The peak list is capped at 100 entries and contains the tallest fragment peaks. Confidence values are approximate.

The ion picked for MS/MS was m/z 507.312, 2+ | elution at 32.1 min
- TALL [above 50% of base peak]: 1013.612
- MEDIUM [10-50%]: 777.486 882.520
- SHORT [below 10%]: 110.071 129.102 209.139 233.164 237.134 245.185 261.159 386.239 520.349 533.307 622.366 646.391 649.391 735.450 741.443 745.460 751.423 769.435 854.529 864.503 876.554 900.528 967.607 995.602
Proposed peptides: {"HVKEKFLL": "99%"}
Elemental formula: C49H80N12O11 | From protein: Protein FAM83H (FAM83H, Q6ZRV2) | Protein positions: 227-234 | Taxon: Homo sapiens | Measured neutral mass: 1012.609 Da | Residues the ladder does not order: none
Peak labels:
Imm-H	110.07
a2	209.14
internal-FL-CO	233.16
b2	237.13
y2	245.19
internal-FL	261.16
internal-KEK	386.24
y4	520.35
internal-KEKF	533.31
b5	622.37
y5	649.39
a6	741.44
b6-H2O	751.42
b6	769.44
y6	777.49
a7	854.53
b7-H2O	864.50
y7	876.55
b7	882.52
precursor	1013.61

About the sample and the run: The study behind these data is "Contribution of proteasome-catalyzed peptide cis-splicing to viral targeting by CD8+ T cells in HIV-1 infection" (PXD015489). Sample origin: Homo sapiens. The sample: strain: C8166; material: T cell line cells; treatment: uninfected; extract: HLA class I-bound peptides (W6/32 immunoprecipitation). Protease treatment was omitted before the peptides were measured. Acquired on Orbitrap Fusion Lumos.